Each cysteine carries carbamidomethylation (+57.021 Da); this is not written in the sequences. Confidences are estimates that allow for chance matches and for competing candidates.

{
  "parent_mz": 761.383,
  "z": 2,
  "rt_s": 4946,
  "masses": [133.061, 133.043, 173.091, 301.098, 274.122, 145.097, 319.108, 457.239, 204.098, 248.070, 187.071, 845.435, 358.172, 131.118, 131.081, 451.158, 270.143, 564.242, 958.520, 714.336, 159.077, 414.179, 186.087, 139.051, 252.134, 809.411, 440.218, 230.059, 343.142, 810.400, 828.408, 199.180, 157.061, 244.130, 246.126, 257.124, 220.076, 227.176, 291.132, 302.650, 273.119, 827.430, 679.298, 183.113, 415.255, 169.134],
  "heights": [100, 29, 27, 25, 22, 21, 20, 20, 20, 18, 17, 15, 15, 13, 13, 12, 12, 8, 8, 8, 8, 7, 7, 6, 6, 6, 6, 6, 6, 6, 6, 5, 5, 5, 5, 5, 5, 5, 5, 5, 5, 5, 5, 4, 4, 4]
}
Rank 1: TAANVSSTLILCSAN [very high]
Elemental formula: C62H108N18O24S
Intensity explained: 85%
Ion assignments:
mz,ion
131.081,SA-CO internal
133.043,immonium C(cam)
133.061,y1
145.097,a2
159.077,SA internal
173.091,b2
186.087,y2-H2O
187.071,y2-NH3
199.180,LI-CO internal
204.098,y2
220.076,CS-CO internal
227.176,LI internal
230.059,CS-H2O internal
244.130,b3
246.126,LC-CO internal
248.070,CS internal
257.124,AAN internal
273.119,y3-H2O
274.122,LC internal
291.132,y3
301.098,CSA-H2O internal
319.108,CSA internal
358.172,b4
415.255,STLI internal
440.218,b5-NH3
451.158,y4
457.239,b5
564.242,y5
714.336,b8-H2O
827.430,b9-H2O
828.408,b9-NH3
845.435,b9
958.520,b10

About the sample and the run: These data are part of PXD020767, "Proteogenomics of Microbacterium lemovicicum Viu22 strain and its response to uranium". The sample material stems from Microbacterium sp. LEw-1055. Sample details: strain: Viu22. Peptides were produced with trypsin as the protease. MS instrument: Q Exactive HF.